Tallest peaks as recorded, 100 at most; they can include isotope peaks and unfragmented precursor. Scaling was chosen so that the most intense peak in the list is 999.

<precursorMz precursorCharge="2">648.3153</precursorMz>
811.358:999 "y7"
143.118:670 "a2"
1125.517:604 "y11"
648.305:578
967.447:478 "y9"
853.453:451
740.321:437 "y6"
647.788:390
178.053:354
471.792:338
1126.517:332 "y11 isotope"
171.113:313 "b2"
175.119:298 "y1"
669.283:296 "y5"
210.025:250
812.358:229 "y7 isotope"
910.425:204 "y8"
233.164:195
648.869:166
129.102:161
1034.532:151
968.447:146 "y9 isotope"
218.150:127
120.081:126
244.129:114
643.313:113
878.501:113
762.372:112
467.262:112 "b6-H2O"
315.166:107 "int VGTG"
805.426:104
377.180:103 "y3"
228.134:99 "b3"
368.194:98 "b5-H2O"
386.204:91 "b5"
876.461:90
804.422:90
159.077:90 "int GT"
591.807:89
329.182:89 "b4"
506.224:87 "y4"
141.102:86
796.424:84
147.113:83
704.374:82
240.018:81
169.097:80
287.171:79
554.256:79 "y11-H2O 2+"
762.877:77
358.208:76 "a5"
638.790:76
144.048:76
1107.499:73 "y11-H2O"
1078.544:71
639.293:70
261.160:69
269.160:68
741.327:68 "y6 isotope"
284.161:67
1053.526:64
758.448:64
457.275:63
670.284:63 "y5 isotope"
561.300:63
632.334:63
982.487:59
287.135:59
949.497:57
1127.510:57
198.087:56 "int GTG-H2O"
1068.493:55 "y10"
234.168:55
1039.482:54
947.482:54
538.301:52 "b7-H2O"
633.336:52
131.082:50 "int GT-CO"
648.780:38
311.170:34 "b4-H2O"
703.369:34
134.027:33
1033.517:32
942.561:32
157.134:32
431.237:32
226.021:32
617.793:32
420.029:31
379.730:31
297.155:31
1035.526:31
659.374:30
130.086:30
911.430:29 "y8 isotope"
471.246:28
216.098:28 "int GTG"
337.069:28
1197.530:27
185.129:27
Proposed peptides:
* AVGTGVAAYESDR (0.99)
Modified residues: none | Elemental formula: C54H86N16O21 | Explained intensity: 50% | Cleavages seen: 10 of 12 | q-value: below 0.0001 | Taxon: Pseudomonas aeruginosa | Neutral mass: 1294.616 Da
Probably co-isolated: LFSAATAAGGQATK/2 at m/z 647.34, with y1 147.113, b2 261.160, y6 561.300, y7 632.334, y8 703.369, y9 804.422

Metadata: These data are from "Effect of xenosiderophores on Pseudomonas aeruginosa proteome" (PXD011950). The sample analysed here came from Pseudomonas aeruginosa PAO1. Sample details: strain: PAO1; material: cell lysate; medium: iron-starvation medium. The peptides come from proteins digested with trypsin. Instrument = Q Exactive.